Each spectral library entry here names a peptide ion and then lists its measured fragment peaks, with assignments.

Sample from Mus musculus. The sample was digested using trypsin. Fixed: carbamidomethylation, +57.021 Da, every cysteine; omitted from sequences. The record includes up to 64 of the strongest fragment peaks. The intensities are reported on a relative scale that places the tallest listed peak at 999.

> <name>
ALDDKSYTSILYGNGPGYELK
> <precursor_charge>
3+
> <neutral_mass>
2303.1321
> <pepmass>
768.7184
(101.0712,80)
(102.0555,97) = E immonium
(110.0715,366)
(120.0810,252)
(129.1023,326) = y1-H2O
(130.0864,214) = y1-NH3
(136.0756,999) = Y immonium
(147.1127,382) = y1
(157.1339,116) = a2
(159.0914,119)
(173.1283,128) = int SI-CO
(175.1194,120)
(183.1130,102) = int SI-H2O
(185.1277,78) = b2
(187.1437,71)
(199.1803,184) = int IL-CO
(201.1232,208) = int SI
(215.1388,65)
(216.0983,79)
(227.1751,89) = int IL
(228.1340,95)
(229.1180,65) = int LD
(246.1816,67)
(249.1594,68)
(260.1965,121) = y2
(312.1554,68)
(473.2178,64)
(482.2260,68) = b9-H2O++
(498.2558,68)
(585.2839,72)
(607.3424,77)
(648.3872,121)
(706.3806,106) = y6
(708.3736,80)
(712.3723,65)
(747.4573,122)
(763.4019,132) = y7
(793.4005,69)
(804.3894,65)
(819.3926,72)
(852.9173,90)
(877.4397,105) = y8
(914.5030,78)
(915.5054,94)
(917.4274,85) = y9-NH3
(934.4645,340) = y9
(939.4815,72)
(945.4413,80)
(948.4499,71)
(963.4450,151) = b9-H2O
(978.5013,98)
(979.4983,147)
(981.4652,218) = b9
(995.5063,71)
(1025.5406,113)
(1066.5359,66)
(1076.5061,86) = b10-H2O
(1080.5062,110) = y10-NH3
(1094.5436,189) = b10
(1097.5262,261) = y10
(1110.5399,71)
(1113.5387,100)
(1181.5497,73)
(1210.6208,87) = y11
$$$$
Match confidence: very strong

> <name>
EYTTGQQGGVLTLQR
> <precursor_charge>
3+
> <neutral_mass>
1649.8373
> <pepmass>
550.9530
(101.0714,231) = Q immonium
(102.0551,60) = a1
(120.0803,39)
(129.0660,85)
(129.1021,117) = int GV-CO
(130.0857,52)
(136.0754,159) = Y immonium
(157.0965,46) = int GV
(158.0915,43) = y1-NH3
(159.0760,67) = int TG
(169.0601,45)
(175.1200,229) = y1
(185.0917,73) = int TT-H2O
(186.0874,138) = int GQ
(187.1434,125) = int LT-CO
(197.1274,41) = int LT-H2O
(203.1026,56) = int TT
(212.2969,51)
(214.1181,42) = int GGV
(215.1386,90) = int LT
(240.0959,87)
(242.1129,39)
(242.1489,52) = int LQ
(247.1075,239)
(265.1175,310) = a2
(275.1017,100) = b2-H2O
(286.1497,115) = y2-NH3
(287.1330,52) = int TGQ
(293.1117,86) = b2
(297.1171,67)
(297.1534,58)
(303.1773,189) = y2
(306.6946,44) = y5-H2O++
(314.1445,43) = int GQQ
(325.1488,46)
(330.1420,57)
(358.1386,69)
(376.1506,150) = b3-H2O
(399.2335,47) = y3-NH3
(415.1803,48)
(416.2610,387) = y3
(431.1911,43)
(441.1765,78)
(459.1855,169)
(477.1972,64) = b4-H2O
(477.2744,62) = y9-H2O++
(500.2872,39) = y4-NH3
(516.2135,57)
(517.3087,999) = y4
(534.2171,54) = b5-H2O
(541.3030,63) = y10-H2O++
(569.2502,49)
(612.3810,50) = y5-H2O
(613.3718,58) = y5-NH3
(630.3918,974) = y5
(645.2581,41)
(662.2812,68) = b6-H2O
(729.4604,153) = y6
(786.4847,239) = y7
(843.5018,480) = y8
(904.3868,63) = b9-H2O
(954.5322,76) = y9-NH3
(955.5129,42)
(971.5592,120) = y9
$$$$
Match confidence: very strong

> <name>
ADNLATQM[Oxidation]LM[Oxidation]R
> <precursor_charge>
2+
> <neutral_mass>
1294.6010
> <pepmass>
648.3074
(102.0553,93)
(110.0712,139)
(120.0811,58)
(129.1021,169)
(130.0859,69)
(136.0756,87)
(141.0659,113)
(147.1126,156)
(158.0924,75) = y1-NH3
(159.0761,97) = a2
(175.1189,599) = y1
(187.0711,329) = b2
(200.1389,304)
(228.1341,161)
(230.0771,208)
(242.1500,86)
(248.1597,156)
(254.1509,60)
(257.1615,125)
(258.1593,81)
(273.1200,64) = a3
(283.1046,82) = b3-H2O
(298.1395,78)
(299.1714,69) = int NLA
(301.1138,978) = b3
(322.1538,99) = y2
(327.1300,65)
(343.1607,78) = int DNL
(351.1652,96)
(369.1752,178)
(371.2404,70) = y3-CH4SO
(372.1537,73)
(374.1729,65)
(375.1749,104)
(386.2029,313) = a4
(397.1736,105) = b4-NH3
(407.1946,109)
(414.1978,204) = b4
(435.2372,107) = y3
(440.2135,155)
(457.2423,65) = a5
(468.2079,77) = b5-NH3
(485.2313,68) = b5
(502.2413,75)
(518.2748,158) = y4-CH4SO
(567.2775,83)
(582.2744,120) = y4
(630.3345,333)
(631.3123,357)
(646.3343,246) = y5-CH4SO
(683.3834,381)
(695.3367,73)
(710.3298,204) = y5
(747.3804,842) = y6-CH4SO
(754.4207,492)
(800.4058,129)
(806.3714,90)
(811.3798,572) = y6
(818.4180,999) = y7-CH4SO
(864.4069,117) = y7-H2O
(882.4165,680) = y7
(931.5029,148) = y8-CH4SO
(952.4346,71)
(995.4956,82) = y8
$$$$
Match confidence: very strong

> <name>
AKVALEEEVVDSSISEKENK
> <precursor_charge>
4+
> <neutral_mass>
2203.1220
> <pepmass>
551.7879
(102.0552,414) = E immonium
(110.0712,137)
(120.0805,191)
(129.1021,486) = y1-H2O
(130.0494,103)
(130.0861,87) = y1-NH3
(136.0756,999)
(147.1122,182) = y1
(171.1117,79)
(171.1485,177)
(173.1284,98)
(175.1186,150)
(185.1641,208)
(193.0950,88)
(199.1440,100)
(200.1378,104) = b2
(201.1233,333)
(215.1018,105)
(215.1383,146)
(229.1171,185)
(241.0800,96)
(243.1324,99)
(244.1658,91)
(259.0921,110)
(260.1953,77)
(261.1554,107) = y2
(272.0865,107)
(296.1603,107) = int ALE-H2O
(300.1551,98)
(302.1676,114)
(314.1713,112) = int ALE
(319.1718,192)
(327.2021,77)
(435.7175,140)
(445.7669,110)
(447.2315,213)
(479.7122,125)
(483.3265,157) = b5
(511.2594,220) = y9++
(518.2918,140) = y4
(536.2529,116)
(536.7561,141)
(557.2875,130)
(559.7708,81) = y10-H2O++
(568.7726,381) = y10++
(602.3897,226)
(611.3014,106)
(618.3064,518) = y11++
(647.3358,77) = y5
(658.3411,333)
(706.3225,78)
(706.8214,92)
(714.8295,83)
(715.3352,139)
(715.4688,126)
(734.3664,472) = y6
(741.4169,130) = b7
(847.4405,114) = y7
(870.4464,379) = b8
(874.5104,110)
(934.4702,90) = y8
(1021.5121,182) = y9
(1078.5139,79)
(1136.5382,205) = y10
$$$$
Match confidence: very strong

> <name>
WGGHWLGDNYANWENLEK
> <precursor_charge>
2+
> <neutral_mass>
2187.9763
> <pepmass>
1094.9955
(110.0715,530) = H immonium
(126.0549,246)
(129.1022,360) = y1-H2O
(130.0864,179) = y1-NH3
(136.0753,185) = Y immonium
(138.0549,712)
(143.1175,341) = int LG-CO
(144.0798,341)
(147.1128,299) = y1
(159.0912,532) = W immonium
(168.0655,302)
(171.0907,364)
(171.1115,506) = int LG
(175.1187,277)
(195.0874,193) = int GH
(204.0865,656)
(224.1175,302)
(228.1327,173) = int NL
(252.1072,176) = int GGH
(258.1447,385) = y2-H2O
(276.1557,325) = y2
(284.1964,487)
(389.2390,272) = y3
(393.1669,257)
(410.1928,793) = a4
(430.1723,237) = int NWE
(438.1877,999) = b4
(487.2986,217)
(503.2820,661) = y4
(551.2697,221)
(596.2722,632) = a5
(624.2669,841) = b5
(632.3274,351) = y5
(644.3708,198)
(709.3664,254)
(727.2753,191)
(731.3699,185)
(737.3519,789) = b6
(818.4059,372) = y6
(828.4996,209)
(909.3976,218) = b8
(931.4799,371)
(932.4595,452) = y7
(1003.4847,244) = y8
(1043.5913,247)
(1044.5715,239)
(1086.4902,221) = precursor-NH3++
(1086.9917,403) = precursor-NH3++ isotope
(1144.6392,192)
(1174.6066,208)
(1186.5131,200) = b10
(1257.5360,187) = b11
(1275.6698,200)
(1280.5873,175) = y10
(1302.7021,239)
(1331.6774,480)
(1332.6808,732)
(1371.5730,229) = b12
(1445.7679,310)
(1452.6333,630) = y12
(1565.7253,395) = y13
(1566.7322,418) = y13 isotope
(1751.8110,188) = y14
(1752.8077,289) = y14 isotope
$$$$
Match confidence: very strong